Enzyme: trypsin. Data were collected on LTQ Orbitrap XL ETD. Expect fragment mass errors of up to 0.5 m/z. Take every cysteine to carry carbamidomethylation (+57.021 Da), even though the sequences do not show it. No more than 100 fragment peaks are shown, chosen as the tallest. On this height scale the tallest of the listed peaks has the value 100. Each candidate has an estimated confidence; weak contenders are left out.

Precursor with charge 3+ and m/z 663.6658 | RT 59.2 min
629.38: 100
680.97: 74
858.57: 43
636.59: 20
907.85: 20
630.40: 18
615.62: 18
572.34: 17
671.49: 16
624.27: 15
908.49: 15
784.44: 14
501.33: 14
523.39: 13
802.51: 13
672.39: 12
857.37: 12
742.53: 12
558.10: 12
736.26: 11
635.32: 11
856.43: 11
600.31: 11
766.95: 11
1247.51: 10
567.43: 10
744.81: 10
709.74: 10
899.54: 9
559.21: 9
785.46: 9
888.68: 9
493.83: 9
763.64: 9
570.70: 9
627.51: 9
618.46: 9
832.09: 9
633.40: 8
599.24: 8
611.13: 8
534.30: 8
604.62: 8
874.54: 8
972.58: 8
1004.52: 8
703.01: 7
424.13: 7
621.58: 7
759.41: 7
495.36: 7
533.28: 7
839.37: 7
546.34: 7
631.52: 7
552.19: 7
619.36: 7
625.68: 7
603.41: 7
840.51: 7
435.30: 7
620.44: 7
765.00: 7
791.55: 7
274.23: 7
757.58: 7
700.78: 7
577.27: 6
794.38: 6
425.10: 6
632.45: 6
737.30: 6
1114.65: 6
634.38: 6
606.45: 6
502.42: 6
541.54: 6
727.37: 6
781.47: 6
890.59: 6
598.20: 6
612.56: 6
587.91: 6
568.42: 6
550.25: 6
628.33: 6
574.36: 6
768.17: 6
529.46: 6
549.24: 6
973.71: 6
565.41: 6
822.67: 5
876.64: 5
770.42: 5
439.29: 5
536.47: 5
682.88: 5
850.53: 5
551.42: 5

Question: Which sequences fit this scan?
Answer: {"HIEFENSFENLGANLVR": "99%"}

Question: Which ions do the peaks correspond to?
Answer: 274.23 y2 | 501.33 y4 | 502.42 y4 isotope | 567.43 b9^2+ | 572.34 y5 | 624.27 b10^2+ | 629.38 y6 | 630.40 y6 isotope | 680.97 b11^2+ | 709.74 b12^2+ | 742.53 y7 | 744.81 b13^2+ | 770.42 b6 | 856.43 y8 | 857.37 b7 | 858.57 b15^2+ | 907.85 b16^2+ | 1004.52 b8 | 1247.51 b10

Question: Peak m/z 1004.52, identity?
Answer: At m/z 1004.52 the ion is b8, which denotes the first 8 residues (HIEFENSF), charge 1+.

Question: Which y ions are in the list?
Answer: y2, y4, y5, y6, y7 and y8.

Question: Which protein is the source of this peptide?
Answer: Chaperonin HSP60 (TCDM_05098, V5BP35), residues 72 to 88.

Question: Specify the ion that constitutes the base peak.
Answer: The peak at m/z 629.38 is assigned to y6, which represents the last 6 residues (GANLVR), charge 1+.